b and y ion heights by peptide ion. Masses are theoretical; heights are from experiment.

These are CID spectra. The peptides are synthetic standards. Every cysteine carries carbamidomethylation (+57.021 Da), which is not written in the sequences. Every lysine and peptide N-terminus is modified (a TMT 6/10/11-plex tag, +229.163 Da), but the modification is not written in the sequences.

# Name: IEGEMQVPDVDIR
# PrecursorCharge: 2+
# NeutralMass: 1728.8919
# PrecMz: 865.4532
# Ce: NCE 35
#mz	Relative intensity	Ion
288.203	84	y2
343.254	9	b1
403.230	2	y3
471.256	2	y8^2
472.297	18	b2
502.298	33	y4
529.318	5	b3
617.325	2	y5
658.361	27	b4
714.378	33	y6
789.401	16	b5
813.446	11	y7
917.460	56	b6
941.505	5	y8
1016.528	100	b7
1072.546	18	y9
1113.581	1	b8
1201.588	3	y10
1228.608	70	b9
1258.610	23	y11
1327.677	6	b10
1387.652	17	y12
1442.703	92	b11
1555.787	8	b12
END

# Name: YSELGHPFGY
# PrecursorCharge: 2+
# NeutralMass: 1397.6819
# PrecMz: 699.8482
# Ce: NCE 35
#mz	Relative intensity	Ion
386.171	4	y3
393.234	1	b1
458.740	27	b6^2
480.266	1	b2
483.224	55	y4
507.266	8	b7^2
580.801	34	b8^2
609.308	47	b3
620.283	1	y5
677.304	10	y6
722.392	8	b4
779.414	26	b5
790.388	4	y7
916.473	100	b6
1006.463	1	y9
END

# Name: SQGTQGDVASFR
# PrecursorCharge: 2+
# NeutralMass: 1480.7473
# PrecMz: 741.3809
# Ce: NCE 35
#mz	Relative intensity	Ion
317.202	7	b1
322.187	2	y2
409.219	3	y3
445.261	9	b2
480.257	4	y4
502.282	7	b3
519.254	2	y10^2
579.325	98	y5
603.330	7	b4
694.352	2	y6
731.389	3	b5
751.373	6	y7
788.410	4	b6
879.432	5	y8
903.437	100	b7
980.480	4	y9
1002.505	13	b8
1037.501	15	y10
1073.542	13	b9
1160.574	5	b10
1165.560	6	y11
1307.643	6	b11
END

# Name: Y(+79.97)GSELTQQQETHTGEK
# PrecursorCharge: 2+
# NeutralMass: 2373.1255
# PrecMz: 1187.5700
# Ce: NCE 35
#mz	Relative intensity	Ion
376.276	51	y1
473.200	17	b1
505.318	11	y2
530.221	8	b2
562.340	67	y3
617.253	10	b3
643.831	3	y9^2
663.387	66	y4
707.860	3	y10^2
746.296	52	b4
758.384	5	y11^2
800.446	61	y5
814.926	8	y12^2
856.380	6	b12^2
859.380	58	b5
879.447	13	y13^2
901.494	100	y6
922.963	3	y14^2
935.414	11	b14^2
951.474	17	y15^2
960.428	14	b6
999.936	13	b15^2
1030.537	64	y7
1088.486	38	b7
1158.595	56	y8
1216.545	61	b8
1286.654	27	y9
1344.603	44	b9
1414.712	37	y10
1473.646	67	b10
1515.760	61	y11
1574.694	7	b11
1628.844	50	y12
1711.753	22	b12
1757.887	12	y13
1812.800	5	b13
1844.919	6	y14
1869.822	6	b14
1901.940	23	y15
1998.864	50	b15
END

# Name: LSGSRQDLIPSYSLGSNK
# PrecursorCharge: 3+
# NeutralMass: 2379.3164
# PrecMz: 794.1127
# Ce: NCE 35
#mz	Relative intensity	Ion
343.254	6	b1
365.724	2	b5^2
376.276	12	y1
417.748	2	y6^2
430.286	5	b2
487.308	100	b3
490.319	10	y2
499.279	1	y7^2
543.809	49	b8^2
574.340	3	b4
577.351	19	y3
591.322	22	y9^2
600.351	77	b9^2
634.372	67	y4
647.864	2	y10^2
648.877	7	b10^2
692.393	16	b11^2
730.441	4	b5
747.456	21	y5
761.919	12	y12^2
773.925	24	b12^2
817.441	36	b13^2
834.488	23	y6
858.500	2	b6
873.983	23	b14^2
902.494	20	b15^2
903.999	1	y14^2
946.010	7	b16^2
947.515	5	y15^2
973.526	7	b7
976.026	6	y16^2
997.552	7	y7
1003.031	5	b17^2
1019.542	23	y17^2
1084.584	6	y8
1086.610	10	b8
1181.636	58	y9
1199.695	41	b9
1294.720	3	y10
1407.804	13	y11
1633.875	1	b13
END

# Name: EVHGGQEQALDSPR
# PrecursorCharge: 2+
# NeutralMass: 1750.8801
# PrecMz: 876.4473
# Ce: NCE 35
#mz	Relative intensity	Ion
272.172	2	y2
359.213	90	b1
458.281	30	b2
474.231	5	y4
483.746	2	b7^2
547.775	8	b8^2
583.294	11	b9^2
587.315	5	y5
595.340	26	b3
639.836	4	b10^2
647.810	7	y12^2
652.362	10	b4
658.352	7	y6
697.345	13	y13^2
709.383	6	b5
740.865	3	b12^2
786.410	17	y7
789.391	2	b13^2
837.442	13	b6
915.453	7	y8
966.484	18	b7
1043.512	4	y9
1094.543	10	b8
1100.533	14	y10
1157.555	55	y11
1165.580	9	b9
1278.664	7	b10
1294.613	41	y12
1393.682	100	y13
1480.723	3	b12
1577.776	2	b13
END

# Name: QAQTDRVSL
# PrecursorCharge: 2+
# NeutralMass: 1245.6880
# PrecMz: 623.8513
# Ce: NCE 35
#mz	Relative intensity	Ion
219.134	1	y2
429.266	3	b2
465.254	100	b6^2
474.303	2	y4
514.788	14	b7^2
558.304	21	b8^2
773.399	2	b5
929.500	3	b6
1028.569	3	b7
END

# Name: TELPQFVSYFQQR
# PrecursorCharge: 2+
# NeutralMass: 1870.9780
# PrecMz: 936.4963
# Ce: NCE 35
#mz	Relative intensity	Ion
303.178	3	y2
331.218	7	b1
414.704	1	y6^2
431.236	2	y3
460.260	52	b2
573.345	40	b3
578.305	4	y4
670.397	2	b4
741.368	5	y5
798.456	11	b5
828.400	19	y6
927.468	10	y7
945.524	10	b6
1044.593	15	b7
1074.537	9	y8
1131.625	5	b8
1202.595	4	y9
1294.688	3	b9
1299.648	100	y10
1412.732	22	y11
1441.756	4	b10
1541.775	9	y12
1569.815	3	b11
1697.874	4	b12
END

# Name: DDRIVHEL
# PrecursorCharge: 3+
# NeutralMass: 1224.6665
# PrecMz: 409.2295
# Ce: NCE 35
#mz	Relative intensity	Ion
132.102	3	y1
261.145	2	y2
308.666	6	b3^2
345.197	75	b1
365.208	100	b4^2
383.732	15	y6^2
398.203	4	y3
414.742	4	b5^2
441.246	87	y7^2
460.224	9	b2
483.272	93	b6^2
497.272	2	y4
547.793	37	b7^2
610.356	1	y5
END

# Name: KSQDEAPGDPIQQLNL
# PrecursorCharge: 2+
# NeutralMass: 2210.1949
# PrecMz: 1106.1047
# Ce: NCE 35
#mz	Relative intensity	Ion
587.428	5	b1
615.346	2	y5
674.460	2	b2
693.867	45	b9^2
742.393	2	b10^2
798.935	6	b11^2
802.519	3	b3
825.483	26	y7
862.965	9	b12^2
917.546	41	b4
926.994	24	b13^2
983.536	29	b14^2
1040.557	36	b15^2
1046.588	23	b5
1094.584	6	y10
1117.625	37	b6
1165.621	6	y11
1214.678	1	b7
1271.700	4	b8
1294.664	4	y12
1386.727	100	b9
1596.863	10	b11
1724.922	4	b12
END

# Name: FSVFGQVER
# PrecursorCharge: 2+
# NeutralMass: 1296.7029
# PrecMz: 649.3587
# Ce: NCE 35
#mz	Relative intensity	Ion
304.162	4	y2
368.193	3	y6^2
377.239	36	b1
403.230	5	y3
464.271	36	b2
531.289	4	y4
563.339	62	b3
588.310	30	y5
710.407	56	b4
735.378	58	y6
767.429	21	b5
834.447	28	y7
895.488	76	b6
921.479	100	y8
994.556	43	b7
1123.599	95	b8
END

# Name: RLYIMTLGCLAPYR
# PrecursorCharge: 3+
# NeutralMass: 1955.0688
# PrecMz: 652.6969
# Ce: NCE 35
#mz	Relative intensity	Ion
218.121	2	y3^2
250.181	2	b2^2
253.640	1	y4^2
331.713	8	b3^2
338.182	2	y2
386.271	2	b1
388.255	7	b4^2
390.197	1	y6^2
418.708	16	y7^2
435.235	42	y3
453.775	33	b5^2
475.250	4	y8^2
499.355	4	b2
504.299	60	b6^2
506.272	57	y4
525.774	6	y9^2
560.841	43	b7^2
589.352	53	b8^2
591.294	5	y10^2
619.356	49	y5
662.419	6	b3
669.367	59	b9^2
725.909	64	b10^2
729.368	4	y12^2
761.428	77	b11^2
775.503	19	b4
779.387	30	y6
785.910	4	y13^2
809.954	3	b12^2
836.408	100	y7
891.486	21	b13^2
906.543	14	b5
949.492	24	y8
1007.591	14	b6
1050.540	15	y9
1120.675	6	b7
1177.696	6	b8
1181.581	3	y10
1294.665	2	y11
1337.727	2	b9
1521.848	2	b11
END